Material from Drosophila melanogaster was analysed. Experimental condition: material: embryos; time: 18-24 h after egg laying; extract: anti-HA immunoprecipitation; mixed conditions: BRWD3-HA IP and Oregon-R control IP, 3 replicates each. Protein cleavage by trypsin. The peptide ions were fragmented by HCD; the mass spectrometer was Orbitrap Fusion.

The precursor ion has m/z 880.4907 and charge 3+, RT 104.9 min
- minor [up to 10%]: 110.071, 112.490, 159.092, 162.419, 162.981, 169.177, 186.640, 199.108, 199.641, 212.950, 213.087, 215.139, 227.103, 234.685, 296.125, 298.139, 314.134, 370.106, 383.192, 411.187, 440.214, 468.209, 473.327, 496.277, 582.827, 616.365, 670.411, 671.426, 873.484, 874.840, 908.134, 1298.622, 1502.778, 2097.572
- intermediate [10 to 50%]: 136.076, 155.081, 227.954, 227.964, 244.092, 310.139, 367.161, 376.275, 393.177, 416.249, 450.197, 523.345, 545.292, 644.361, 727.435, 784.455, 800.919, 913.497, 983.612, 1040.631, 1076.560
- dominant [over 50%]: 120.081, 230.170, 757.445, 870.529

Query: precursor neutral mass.
Mass (neutral) 2638.450 Da, computed as (m/z − 1.00728) × 3.

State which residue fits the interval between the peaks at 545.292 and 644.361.
Taking the difference yields 99.069, in agreement with valine (V), residue mass 99.068.

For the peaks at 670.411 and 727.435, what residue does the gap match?
Measured gap 57.024 versus residue mass 57.021: a match to glycine (G).

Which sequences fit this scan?
[TMT6plex]-WEVLIIGPPDTLYEGGFFK[TMT6plex]
Probability correct: 0.99

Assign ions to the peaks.
376.275  y1
523.345  y2
670.411  y3
727.435  y4
784.455  y5
913.497  y6
1076.560  y7
1502.778  y11
416.249  b1
545.292  b2
644.361  b3
757.445  b4
870.529  b5
983.612  b6
1040.631  b7
616.365  a3
155.081  int. GP
213.087  int. PD
215.139  int. TL
244.092  int. EGG
296.125  int. PDT-H2O
310.139  int. PPD
314.134  int. PDT
367.161  int. GPPD
411.187  int. PPDT
120.081  imm F
136.076  imm Y
159.092  imm W
230.170  intact tag

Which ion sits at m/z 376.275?
The peak at m/z 376.275 belongs to y1, i.e. the last residue (K), charge 1+.